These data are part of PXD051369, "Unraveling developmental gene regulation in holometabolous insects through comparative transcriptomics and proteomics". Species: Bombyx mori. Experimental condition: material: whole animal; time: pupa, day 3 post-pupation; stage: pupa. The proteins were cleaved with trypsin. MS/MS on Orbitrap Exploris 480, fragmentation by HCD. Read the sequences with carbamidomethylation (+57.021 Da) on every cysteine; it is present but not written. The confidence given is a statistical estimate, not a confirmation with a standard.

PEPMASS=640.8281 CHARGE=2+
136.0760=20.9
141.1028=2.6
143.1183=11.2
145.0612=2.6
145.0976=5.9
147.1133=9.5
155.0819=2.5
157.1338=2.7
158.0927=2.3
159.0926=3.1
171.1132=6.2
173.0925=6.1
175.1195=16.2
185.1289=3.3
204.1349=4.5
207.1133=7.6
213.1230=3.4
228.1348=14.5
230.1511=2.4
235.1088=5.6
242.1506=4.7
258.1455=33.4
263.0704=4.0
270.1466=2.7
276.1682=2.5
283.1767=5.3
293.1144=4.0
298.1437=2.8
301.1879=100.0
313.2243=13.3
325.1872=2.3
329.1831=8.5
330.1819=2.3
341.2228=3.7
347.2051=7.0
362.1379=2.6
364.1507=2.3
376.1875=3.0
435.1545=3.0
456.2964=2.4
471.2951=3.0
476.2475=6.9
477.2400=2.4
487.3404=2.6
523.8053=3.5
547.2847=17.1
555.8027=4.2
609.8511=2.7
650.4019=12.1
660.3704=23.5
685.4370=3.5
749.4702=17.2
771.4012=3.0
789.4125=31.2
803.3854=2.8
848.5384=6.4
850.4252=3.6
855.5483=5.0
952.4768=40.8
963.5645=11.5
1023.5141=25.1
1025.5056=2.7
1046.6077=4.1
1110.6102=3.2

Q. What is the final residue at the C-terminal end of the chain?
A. That is arginine (R).

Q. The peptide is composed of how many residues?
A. Length: 12 residues.

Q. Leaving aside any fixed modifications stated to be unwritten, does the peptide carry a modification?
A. No, none to report.

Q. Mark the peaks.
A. 175.1195 [y1], 276.1682 [y2], 347.2051 [y3], 476.2475 [y4], 547.2847 [y5], 660.3704 [y6], 789.4125 [y7], 952.4768 [y8], 1023.5141 [y9], 145.0612 [b2], 258.1455 [b3], 329.1831 [b4], 158.0927 [y1-17], 330.1819 [y3-17], 771.4012 [y7-18], 230.1511 [a3], 301.1879 [a4], 143.1183 [internal GL-28], 145.0976 [internal AT-28], 155.0819 [internal AT-18], 157.1338 [internal LA-28], 171.1132 [internal GL], 173.0925 [internal AT], 185.1289 [internal LA], 207.1133 [internal AY-28], 235.1088 [internal AY], 242.1506 [internal GLA], 293.1144 [internal YE], 364.1507 [internal AYE], 136.0760 [imm. Y]

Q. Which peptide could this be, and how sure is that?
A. SGLAYELAEATR, probability 0.99

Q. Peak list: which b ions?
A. b2, b3 and b4.

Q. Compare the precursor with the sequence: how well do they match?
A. The calculated m/z equals 640.8277; accordingly, the error equals +0.6 ppm.